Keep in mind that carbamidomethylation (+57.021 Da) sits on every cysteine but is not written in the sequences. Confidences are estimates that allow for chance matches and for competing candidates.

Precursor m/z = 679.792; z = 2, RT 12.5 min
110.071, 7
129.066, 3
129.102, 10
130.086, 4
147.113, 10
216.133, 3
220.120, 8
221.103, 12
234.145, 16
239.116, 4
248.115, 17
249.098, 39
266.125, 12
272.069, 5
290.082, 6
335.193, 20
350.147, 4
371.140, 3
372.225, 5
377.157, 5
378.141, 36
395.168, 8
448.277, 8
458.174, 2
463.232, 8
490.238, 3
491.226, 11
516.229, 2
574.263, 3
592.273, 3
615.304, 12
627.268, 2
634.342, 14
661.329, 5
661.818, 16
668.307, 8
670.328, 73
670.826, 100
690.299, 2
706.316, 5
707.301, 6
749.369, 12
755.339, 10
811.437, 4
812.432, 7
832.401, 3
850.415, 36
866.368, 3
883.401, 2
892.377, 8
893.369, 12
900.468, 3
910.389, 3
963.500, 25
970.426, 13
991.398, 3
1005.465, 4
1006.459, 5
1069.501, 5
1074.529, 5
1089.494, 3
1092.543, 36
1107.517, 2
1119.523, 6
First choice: ECVSQSPTCYK, 0.90
PTMs: only the fixed ones
Elemental formula: C55H87N15O21S2
Share of listed intensity explained: 11%
Backbone bonds with an ion: 6 of 10
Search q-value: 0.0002
Protein: Neuroblastoma amplified sequence (Nbas, E9Q411)
Location: 1246-1256
Precursor neutral mass: 1357.569 Da
Interpreted peaks:
129.10 y(1)-H2O
130.09 y(1)-NH3
147.11 y(1)
272.07 b(2)-H2O
290.08 b(2)
371.14 b(3)-H2O
458.17 b(4)-H2O
668.31 y(5)
755.34 y(6)
866.37 y(7)-NH3
883.40 y(7)
970.43 y(8)
1069.50 y(9)

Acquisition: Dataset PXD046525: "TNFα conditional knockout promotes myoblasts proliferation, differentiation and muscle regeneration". Material from Mus musculus was analysed. The protein sample was treated with trypsin for digestion. Fragmentation by HCD; spectra measured on Orbitrap Exploris 480.